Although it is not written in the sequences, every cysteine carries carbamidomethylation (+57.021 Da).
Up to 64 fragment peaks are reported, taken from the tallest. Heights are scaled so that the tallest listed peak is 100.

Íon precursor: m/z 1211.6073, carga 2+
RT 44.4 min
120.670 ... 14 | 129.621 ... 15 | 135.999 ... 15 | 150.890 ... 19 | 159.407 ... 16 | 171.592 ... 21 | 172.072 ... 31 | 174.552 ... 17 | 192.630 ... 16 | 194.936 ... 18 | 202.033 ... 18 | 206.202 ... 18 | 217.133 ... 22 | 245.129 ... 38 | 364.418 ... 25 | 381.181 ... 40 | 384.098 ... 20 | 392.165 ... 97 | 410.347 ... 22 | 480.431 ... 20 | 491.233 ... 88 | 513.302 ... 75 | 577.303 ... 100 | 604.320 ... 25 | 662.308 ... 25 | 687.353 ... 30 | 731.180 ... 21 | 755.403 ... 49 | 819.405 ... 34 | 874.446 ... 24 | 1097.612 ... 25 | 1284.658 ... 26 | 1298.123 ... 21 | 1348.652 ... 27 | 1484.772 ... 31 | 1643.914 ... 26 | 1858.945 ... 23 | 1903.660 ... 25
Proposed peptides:
  GNVPFM(ox)VLTVTNNTVGGQPVSM(ox)K, probability 90%
Modified residues: oxidation on M6 and oxidation on M22
Calculated monoisotopic mass: 2421.2032 Da
Precursor mass error: -1.3 ppm
Matched intensity: 58%
Backbone bonds with an ion: 6 of 22
Fragment annotation: b2+ 172.07; y3+ 381.18; int(PFM(ox)) 392.17; int(VPFM(ox)) 491.23; y5-CH4SO+ 513.30; y5+ 577.30; int(PFM(ox)VL) 604.32; y6-H2O+ 687.35; y8-CH4SO+ 755.40; y8+ 819.41; b8+ 874.45; y13-CH4SO+ 1284.66; y13+ 1348.65; y15-CH4SO+ 1484.77

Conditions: The sample material stems from Prevotella intermedia ATCC 25611 = DSM 20706. Sample details: strain: ATCC 25611; medium: brain-heart infusion and tryptic soy broth with hemin, vitamin K and cysteine; time: 24 h growth. Digest: trypsin. The spectra were recorded on Orbitrap Fusion Lumos.